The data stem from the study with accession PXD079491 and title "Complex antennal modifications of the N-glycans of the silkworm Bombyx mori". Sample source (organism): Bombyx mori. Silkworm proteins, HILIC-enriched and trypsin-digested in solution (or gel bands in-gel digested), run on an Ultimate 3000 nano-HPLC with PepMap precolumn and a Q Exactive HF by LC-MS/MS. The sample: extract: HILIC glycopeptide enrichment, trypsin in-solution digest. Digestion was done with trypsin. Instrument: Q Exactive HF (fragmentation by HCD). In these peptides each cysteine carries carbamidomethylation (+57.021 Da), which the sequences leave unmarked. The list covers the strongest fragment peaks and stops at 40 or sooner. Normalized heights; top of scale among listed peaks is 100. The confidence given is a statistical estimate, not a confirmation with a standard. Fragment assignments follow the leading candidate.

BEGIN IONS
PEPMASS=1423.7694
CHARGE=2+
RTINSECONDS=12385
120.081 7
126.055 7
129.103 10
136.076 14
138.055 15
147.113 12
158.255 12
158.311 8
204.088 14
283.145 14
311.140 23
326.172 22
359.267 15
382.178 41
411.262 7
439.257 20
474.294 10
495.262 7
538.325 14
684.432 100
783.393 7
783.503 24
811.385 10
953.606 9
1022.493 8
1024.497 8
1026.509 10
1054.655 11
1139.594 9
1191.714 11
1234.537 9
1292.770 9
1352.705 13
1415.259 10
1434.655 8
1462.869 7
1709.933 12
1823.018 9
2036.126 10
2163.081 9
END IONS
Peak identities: 147.113 is y1 +K | 359.267 is y3 +LV | 474.294 is y4 +D | 684.432 is y6 +PL | 783.503 is y7 +V | 953.606 is y9 +AV | 1054.655 is y10 +T | 1191.714 is y11 +H | 1292.770 is y12 +T | 1462.869 is y14 +GL | 1709.933 is y16 +SC | 1823.018 is y17 +L | 2036.126 is y20 +GGV | 311.140 is b2 +YF | 382.178 is b3 +A | 495.262 is b4 +L | 811.385 is b7 +CGV | 1024.497 is b10 +GGV | 2163.081 is b21 | 129.103 is y1-H2O | 283.145 is a2 | 783.393 is a7 | 326.172 is int. PLD | 439.257 is int. PLDL | 538.325 is int. PLDLV | 120.081 is immonium F | 136.076 is immonium Y
Assignment: YFALCGVGGVLSCGLTHTAVVPLDLVK [99%]
Formula: C129H208N32O36S2
Calculated mass: 2845.4870 Da
Error: +13.1 ppm
Backbone bonds with an ion: 16 of 26
From protein: Phosphate carrier protein, mitochondrial (733022, Q1HPL2)
Protein positions: 56-82
Observed mass: 2845.524 Da